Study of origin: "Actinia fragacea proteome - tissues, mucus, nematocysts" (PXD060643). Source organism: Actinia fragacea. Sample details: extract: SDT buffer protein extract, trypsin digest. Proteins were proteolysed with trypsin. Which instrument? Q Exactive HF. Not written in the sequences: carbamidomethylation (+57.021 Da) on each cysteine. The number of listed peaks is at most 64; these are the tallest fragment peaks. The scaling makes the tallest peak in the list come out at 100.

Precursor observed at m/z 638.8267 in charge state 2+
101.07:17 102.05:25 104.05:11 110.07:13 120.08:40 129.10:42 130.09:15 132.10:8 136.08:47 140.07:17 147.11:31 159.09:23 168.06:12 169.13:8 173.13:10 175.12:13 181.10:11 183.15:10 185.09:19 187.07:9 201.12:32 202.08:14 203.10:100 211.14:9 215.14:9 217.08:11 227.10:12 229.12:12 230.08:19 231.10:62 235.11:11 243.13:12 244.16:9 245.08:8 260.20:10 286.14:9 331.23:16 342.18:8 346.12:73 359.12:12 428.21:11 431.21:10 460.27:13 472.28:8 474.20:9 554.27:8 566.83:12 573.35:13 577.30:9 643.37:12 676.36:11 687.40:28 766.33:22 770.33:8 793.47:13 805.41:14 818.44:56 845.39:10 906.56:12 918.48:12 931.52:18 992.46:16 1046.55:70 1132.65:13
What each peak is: E immonium 102.05; M immonium 104.05; y1-H2O 129.10; y1-NH3 130.09; y1 147.11; internal-DI-CO 201.12; a2 203.10; internal-LE-CO 215.14; internal-ED-CO 217.08; internal-DI 229.12; b2 231.10; internal-LE 243.13; internal-ED 245.08; y2 260.20; y3 331.23; b3 346.12; internal-NLEA 428.21; y4 460.27; internal-DIMN 474.20; y5 573.35; y6 687.40; y7 818.44; y8 931.52; y9 1046.55
Candidate peptides:
#1 TEDIMNLEAIK, probability 0.99
Formula: C54H93N13O20S | Calculated mass: 1275.6381 Da | Precursor error: +0.6 ppm | Bond coverage: 9 of 10 | Protein: Centrosomal protein of 135 kDa-like isoform X1 (LOC116297588, A0A6P8I9B5) | Observed mass: 1275.639 Da | Order taken from the database: T1-E2